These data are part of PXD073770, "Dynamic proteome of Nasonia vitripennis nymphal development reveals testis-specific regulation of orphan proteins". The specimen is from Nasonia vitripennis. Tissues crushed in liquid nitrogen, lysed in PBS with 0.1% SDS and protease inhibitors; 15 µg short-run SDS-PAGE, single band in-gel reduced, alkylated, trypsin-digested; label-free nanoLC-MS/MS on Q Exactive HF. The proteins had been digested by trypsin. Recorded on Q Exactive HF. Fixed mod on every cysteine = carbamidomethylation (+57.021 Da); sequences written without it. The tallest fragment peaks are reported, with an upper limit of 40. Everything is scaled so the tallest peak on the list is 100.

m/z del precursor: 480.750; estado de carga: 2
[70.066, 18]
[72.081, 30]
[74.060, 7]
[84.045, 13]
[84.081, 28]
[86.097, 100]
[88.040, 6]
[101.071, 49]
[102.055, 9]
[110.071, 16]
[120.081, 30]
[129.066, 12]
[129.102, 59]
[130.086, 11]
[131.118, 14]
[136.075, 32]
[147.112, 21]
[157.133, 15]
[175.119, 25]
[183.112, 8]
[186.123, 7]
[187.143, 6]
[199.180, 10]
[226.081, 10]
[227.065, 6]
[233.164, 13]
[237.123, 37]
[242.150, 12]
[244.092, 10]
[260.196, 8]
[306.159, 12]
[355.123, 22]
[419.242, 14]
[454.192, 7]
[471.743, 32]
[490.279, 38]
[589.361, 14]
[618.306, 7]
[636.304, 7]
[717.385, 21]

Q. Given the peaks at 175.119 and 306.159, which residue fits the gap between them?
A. For a gap of 131.040, the match is methionine (M), with residue mass 131.040.

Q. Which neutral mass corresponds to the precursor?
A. (m/z − 1.00728) × 2 = 959.485 Da.

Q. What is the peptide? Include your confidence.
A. QDQVAIMR, 0.99

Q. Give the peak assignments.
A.
175.12 y1
306.16 y2
419.24 y3
490.28 y4
244.09 b2
226.08 b2-H2O
227.07 b2-NH3
355.12 b3-NH3
454.19 b4-NH3
101.07 a1
471.74 p-H2O 2+
72.08 imm V
84.05 imm Q-NH3
86.10 imm L/I
88.04 imm D